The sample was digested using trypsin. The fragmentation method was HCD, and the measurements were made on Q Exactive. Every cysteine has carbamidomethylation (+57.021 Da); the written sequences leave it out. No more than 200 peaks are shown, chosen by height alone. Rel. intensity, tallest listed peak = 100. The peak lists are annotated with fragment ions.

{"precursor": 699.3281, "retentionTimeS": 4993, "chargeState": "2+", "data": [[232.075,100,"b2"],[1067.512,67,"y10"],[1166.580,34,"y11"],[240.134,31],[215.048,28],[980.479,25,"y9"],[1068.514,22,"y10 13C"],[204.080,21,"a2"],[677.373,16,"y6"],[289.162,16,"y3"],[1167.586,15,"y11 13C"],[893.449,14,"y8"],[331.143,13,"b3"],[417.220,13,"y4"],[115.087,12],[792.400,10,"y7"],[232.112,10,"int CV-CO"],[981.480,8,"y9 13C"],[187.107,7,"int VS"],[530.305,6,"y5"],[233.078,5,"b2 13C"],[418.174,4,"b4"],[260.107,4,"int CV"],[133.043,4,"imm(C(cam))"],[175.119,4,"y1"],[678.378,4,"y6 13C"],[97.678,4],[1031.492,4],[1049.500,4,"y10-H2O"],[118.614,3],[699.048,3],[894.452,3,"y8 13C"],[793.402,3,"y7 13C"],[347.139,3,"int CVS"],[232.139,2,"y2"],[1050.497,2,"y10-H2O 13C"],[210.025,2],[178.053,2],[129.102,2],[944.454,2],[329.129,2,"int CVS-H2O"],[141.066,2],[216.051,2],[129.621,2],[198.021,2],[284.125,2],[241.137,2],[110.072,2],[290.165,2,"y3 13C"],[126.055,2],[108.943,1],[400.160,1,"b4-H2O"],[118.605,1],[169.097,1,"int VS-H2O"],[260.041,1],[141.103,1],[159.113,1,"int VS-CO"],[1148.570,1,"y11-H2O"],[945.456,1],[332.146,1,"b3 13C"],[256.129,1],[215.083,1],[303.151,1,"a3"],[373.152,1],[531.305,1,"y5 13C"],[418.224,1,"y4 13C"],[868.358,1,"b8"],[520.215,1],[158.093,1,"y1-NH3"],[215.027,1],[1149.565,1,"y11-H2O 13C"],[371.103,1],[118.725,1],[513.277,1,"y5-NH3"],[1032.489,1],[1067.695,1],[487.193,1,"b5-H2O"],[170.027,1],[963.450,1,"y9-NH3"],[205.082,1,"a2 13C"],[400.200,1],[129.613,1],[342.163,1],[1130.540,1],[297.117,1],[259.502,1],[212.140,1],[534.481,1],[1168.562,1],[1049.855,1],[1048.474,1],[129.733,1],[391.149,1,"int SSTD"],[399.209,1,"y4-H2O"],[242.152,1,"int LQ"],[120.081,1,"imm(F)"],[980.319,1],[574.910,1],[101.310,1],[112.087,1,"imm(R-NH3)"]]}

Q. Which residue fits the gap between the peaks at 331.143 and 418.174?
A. The gap amounts to 87.031; the matching residue is serine (S) at residue mass 87.032.

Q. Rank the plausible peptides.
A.
1) ACVSSTDFLQGGR	very high, 99%

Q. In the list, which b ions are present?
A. b2, b3, b4 and b8.

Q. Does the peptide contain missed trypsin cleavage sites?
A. None were missed.